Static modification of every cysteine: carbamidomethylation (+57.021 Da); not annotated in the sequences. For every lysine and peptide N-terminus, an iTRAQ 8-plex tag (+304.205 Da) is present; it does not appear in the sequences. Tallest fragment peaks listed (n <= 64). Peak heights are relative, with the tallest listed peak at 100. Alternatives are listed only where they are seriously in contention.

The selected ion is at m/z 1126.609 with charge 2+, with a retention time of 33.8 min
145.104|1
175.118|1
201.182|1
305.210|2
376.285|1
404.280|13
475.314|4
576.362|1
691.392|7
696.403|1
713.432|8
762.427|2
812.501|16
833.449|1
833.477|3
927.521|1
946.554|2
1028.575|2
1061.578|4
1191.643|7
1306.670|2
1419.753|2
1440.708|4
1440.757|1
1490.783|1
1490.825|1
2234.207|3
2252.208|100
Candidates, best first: {"VATDAALDYTDVPISQIR": "99%"}
Mods: only the fixed ones
Monoisotopic mass: 2251.2003 Da
Observed mass: 2251.203 Da
Labelled peaks:
| m/z | ion |
|---|---|
| 175.118 | y1 +R |
| 713.432 | y6 |
| 812.501 | y7 +V |
| 927.521 | y8 +D |
| 1028.575 | y9 +T |
| 1191.643 | y10 +Y |
| 1306.670 | y11 +D |
| 1419.753 | y12 +L |
| 1490.783 | y13 +A |
| 404.280 | b1 +V |
| 475.314 | b2 +A |
| 576.362 | b3 +T |
| 691.392 | b4 +D |
| 762.427 | b5 +A |
| 833.477 | b6 +A |
| 946.554 | b7 +L |
| 1061.578 | b8 +D |
| 1440.708 | b11 +YTD |
| 696.403 | y6-NH3 |
| 376.285 | a1 |
| 2252.208 | prec |

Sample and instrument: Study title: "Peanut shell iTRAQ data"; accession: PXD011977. Sampled organism(s): Arachis hypogaea. Experimental condition: run type: fraction series; material: shell; extract: high-pH reversed-phase peptide fraction; itraq channels: mixed treatment conditions. Enzyme used for proteolysis: trypsin. Tandem mass spectra were obtained on TripleTOF 5600.